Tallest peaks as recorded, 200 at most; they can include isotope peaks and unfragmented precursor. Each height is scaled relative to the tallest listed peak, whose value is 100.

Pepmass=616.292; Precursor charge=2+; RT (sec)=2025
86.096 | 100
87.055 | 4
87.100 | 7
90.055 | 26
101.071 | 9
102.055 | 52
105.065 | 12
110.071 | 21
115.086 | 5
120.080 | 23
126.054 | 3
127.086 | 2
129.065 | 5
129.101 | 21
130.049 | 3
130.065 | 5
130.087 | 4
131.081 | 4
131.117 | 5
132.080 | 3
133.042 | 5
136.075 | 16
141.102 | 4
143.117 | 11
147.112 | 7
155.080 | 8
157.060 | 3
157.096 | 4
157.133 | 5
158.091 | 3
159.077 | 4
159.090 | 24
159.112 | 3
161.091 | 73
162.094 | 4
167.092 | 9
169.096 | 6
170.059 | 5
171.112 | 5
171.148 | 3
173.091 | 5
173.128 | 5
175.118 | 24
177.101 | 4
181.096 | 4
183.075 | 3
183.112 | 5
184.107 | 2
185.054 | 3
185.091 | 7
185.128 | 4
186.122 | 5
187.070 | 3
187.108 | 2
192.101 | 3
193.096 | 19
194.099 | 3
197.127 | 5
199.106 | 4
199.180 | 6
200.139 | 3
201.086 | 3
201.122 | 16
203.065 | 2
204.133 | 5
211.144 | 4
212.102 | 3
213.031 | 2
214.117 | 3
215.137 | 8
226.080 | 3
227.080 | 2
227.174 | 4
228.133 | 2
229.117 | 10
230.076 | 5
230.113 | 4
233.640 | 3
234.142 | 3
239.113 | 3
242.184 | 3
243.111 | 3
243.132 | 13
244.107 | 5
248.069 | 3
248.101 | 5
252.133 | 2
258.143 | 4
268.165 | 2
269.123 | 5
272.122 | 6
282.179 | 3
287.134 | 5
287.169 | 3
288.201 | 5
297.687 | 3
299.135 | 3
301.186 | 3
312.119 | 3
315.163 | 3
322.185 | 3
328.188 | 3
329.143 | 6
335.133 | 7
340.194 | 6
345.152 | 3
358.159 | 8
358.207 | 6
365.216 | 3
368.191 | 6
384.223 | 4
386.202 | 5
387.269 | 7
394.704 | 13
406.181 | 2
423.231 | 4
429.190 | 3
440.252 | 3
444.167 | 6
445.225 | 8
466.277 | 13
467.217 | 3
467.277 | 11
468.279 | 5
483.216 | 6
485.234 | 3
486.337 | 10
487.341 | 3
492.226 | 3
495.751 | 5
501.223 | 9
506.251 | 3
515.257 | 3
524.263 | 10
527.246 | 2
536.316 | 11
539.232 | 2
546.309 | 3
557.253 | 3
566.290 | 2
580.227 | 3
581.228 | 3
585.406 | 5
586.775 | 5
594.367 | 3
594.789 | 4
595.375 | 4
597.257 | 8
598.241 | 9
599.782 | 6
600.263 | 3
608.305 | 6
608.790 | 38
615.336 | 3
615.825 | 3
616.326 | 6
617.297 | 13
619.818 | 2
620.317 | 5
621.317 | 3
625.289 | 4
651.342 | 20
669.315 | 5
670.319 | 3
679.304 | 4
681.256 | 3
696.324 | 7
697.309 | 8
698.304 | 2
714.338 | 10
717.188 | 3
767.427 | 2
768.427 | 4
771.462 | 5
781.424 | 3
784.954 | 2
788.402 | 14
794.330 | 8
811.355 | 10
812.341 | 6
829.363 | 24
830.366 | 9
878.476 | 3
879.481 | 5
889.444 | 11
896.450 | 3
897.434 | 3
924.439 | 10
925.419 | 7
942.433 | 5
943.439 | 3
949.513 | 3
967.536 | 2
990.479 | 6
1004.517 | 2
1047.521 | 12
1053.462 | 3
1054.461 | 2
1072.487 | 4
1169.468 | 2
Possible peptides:
  AGTGVDNVDLEAA (prob. 99%)
Calculated mass: 1230.5728 Da
Intensity explained: 34%
Bonds covered: 9 of 12
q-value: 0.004
Protein: D-3-phosphoglycerate dehydrogenase (PHGDH, O43175)
Protein's organism: Homo sapiens
Specificity: one end was not made by the enzyme
Ions assigned:
  90.055 y1
  161.091 y2
  129.065 b2
  230.113 b3
  287.134 b4
  386.202 b5
  501.223 b6
  714.338 b8
  829.363 b9
  272.122 y3-H2O
  212.102 b3-H2O
  269.123 b4-H2O
  368.191 b5-H2O
  483.216 b6-H2O
  597.257 b7-H2O
  598.241 b7-NH3
  696.324 b8-H2O
  697.309 b8-NH3
  811.355 b9-H2O
  812.341 b9-NH3
  924.439 b10-H2O
  925.419 b10-NH3
  101.071 a2
  358.207 a5
  258.143 int. TGV
  315.163 int. GTGV
  328.188 int. VDL
  329.143 int. VDN
  358.159 int. DLE
  444.167 int. DNVD
  86.096 imm L/I
  87.055 imm N
  102.055 imm E
  87.100 imm L/I isotope
  162.094 y2 isotope
  830.366 b9 isotope

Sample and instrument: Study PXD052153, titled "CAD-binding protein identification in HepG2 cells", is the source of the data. The sample was prepared from Homo sapiens. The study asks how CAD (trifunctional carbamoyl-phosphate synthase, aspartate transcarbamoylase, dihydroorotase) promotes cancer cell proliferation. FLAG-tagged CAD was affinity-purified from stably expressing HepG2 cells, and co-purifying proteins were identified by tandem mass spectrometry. Anti-FLAG M2 agarose pull-down of FLAG-CAD from HepG2 cells, washed in ammonium bicarbonate, on-bead DTT/IAA reduction-alkylation and trypsin digestion, C18 cleanup; LC-MS/MS on Q Exactive. Protein digestion was performed with trypsin. MS instrument: Q Exactive | fragmentation: HCD.